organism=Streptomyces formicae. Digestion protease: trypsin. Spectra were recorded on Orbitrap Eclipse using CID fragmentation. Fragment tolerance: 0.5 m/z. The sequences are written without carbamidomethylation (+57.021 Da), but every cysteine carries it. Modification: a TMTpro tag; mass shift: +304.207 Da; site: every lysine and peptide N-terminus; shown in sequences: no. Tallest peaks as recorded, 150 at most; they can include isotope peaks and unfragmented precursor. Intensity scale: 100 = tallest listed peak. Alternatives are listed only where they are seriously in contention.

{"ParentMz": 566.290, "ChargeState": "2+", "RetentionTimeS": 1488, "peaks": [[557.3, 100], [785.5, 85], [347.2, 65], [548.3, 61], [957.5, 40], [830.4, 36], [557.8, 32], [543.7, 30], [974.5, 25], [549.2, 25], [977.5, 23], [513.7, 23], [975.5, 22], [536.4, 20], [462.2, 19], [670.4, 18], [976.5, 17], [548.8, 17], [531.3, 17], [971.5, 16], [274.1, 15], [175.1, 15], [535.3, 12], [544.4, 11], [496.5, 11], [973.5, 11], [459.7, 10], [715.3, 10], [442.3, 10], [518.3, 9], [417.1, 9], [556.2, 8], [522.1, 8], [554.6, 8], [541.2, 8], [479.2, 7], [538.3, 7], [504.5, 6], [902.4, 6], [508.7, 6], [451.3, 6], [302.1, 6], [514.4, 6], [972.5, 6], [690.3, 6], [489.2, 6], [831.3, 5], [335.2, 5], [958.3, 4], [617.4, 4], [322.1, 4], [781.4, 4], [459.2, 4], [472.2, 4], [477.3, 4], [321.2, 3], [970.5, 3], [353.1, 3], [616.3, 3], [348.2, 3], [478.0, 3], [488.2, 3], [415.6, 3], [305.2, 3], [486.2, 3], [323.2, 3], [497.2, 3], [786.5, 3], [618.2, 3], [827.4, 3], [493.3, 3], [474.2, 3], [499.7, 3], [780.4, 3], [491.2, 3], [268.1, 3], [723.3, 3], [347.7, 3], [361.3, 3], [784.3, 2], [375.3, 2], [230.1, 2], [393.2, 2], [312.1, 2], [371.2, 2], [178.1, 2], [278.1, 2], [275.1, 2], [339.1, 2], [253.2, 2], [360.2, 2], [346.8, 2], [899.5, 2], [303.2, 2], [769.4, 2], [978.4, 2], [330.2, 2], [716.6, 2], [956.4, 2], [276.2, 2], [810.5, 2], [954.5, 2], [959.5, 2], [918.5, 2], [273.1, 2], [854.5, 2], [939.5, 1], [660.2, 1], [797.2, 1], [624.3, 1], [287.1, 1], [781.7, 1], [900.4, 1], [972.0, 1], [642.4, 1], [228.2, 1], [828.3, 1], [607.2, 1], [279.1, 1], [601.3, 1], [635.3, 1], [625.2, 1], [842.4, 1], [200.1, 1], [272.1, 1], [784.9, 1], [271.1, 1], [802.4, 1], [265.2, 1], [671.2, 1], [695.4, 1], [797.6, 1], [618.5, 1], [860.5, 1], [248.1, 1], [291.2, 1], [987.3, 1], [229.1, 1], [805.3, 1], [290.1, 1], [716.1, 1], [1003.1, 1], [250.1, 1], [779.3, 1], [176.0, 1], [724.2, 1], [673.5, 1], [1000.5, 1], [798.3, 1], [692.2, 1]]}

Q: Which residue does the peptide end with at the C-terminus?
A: R = arginine.

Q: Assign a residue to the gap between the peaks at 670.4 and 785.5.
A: Spacing 115.1 -> aspartate (D), residue mass 115.0.

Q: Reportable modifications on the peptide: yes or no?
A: No, none to report.

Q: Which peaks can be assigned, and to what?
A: precursor-H2O++ (557.3) | b4 (785.5) | y3 (347.2) | b6 (957.5) | y4 (462.2) | b3 (670.4) | y1 (175.1) | b1 (442.3) | y6 (690.3) | b6 iso1 (958.3) | b4 iso1 (786.5)

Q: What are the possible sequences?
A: HVEDGDR, probability 0.85

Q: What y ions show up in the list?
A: y1, y3, y4 and y6.

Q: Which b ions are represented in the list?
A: b1, b3, b4 and b6.